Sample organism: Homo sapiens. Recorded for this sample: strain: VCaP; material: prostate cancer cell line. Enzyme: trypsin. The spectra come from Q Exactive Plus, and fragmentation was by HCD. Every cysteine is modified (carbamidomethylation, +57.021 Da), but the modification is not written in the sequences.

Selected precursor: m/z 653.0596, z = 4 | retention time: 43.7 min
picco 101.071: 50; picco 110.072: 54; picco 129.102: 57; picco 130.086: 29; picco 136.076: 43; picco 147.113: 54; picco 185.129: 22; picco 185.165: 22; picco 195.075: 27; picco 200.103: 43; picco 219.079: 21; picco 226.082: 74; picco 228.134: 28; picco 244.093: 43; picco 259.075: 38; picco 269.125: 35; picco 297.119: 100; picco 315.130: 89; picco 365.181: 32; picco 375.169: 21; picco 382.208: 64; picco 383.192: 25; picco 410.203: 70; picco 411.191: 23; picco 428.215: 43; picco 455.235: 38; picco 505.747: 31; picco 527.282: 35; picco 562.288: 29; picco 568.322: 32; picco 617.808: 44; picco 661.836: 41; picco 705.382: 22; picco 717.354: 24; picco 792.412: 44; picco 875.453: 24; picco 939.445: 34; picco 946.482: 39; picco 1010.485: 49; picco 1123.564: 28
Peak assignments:
  147.113 y1 +K
  455.235 y4 +NGH
  568.322 y5 +L
  705.382 y6 +H
  792.412 y7 +S
  939.445 y8 +M[+15.9949]
  1010.485 y9 +A
  505.747 y9^2+
  1123.564 y10 +L
  562.288 y10^2+
  661.836 y12^2+ +AQ
  244.093 b2 +EN
  315.130 b3 +A
  428.215 b4 +L
  527.282 b5 +V
  129.102 y1-H2O
  130.086 y1-NH3
  875.453 y8-CH4SO
  946.482 y9-CH4SO
  617.808 y11-NH3^2+
  717.354 y13-NH3^2+
  226.082 b2-H2O
  297.119 b3-H2O
  410.203 b4-H2O
  411.191 b4-NH3
  185.129 AL internal
  200.103 QA internal
  219.079 M[+15.9949]A internal
  228.134 VQ internal
  375.169 VQM[+15.9949] internal
  101.071 imm. Q
  110.072 imm. H
Assignment: ENALVQM[+15.9949]ADGNQAQLAM[+15.9949]SHLNGHK
Estimated confidence: 99%
Mods: oxidation on M7 and oxidation on M17
Elemental formula: C106H173N35O38S2
Precursor error: -1.1 ppm
Share of listed intensity explained: 82%
Cleavages seen: 13 of 23
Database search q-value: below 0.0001
Protein: Polypyrimidine tract-binding protein 1 (PTBP1, P26599)
Position in protein: 401-424
Neutral mass: 2608.209 Da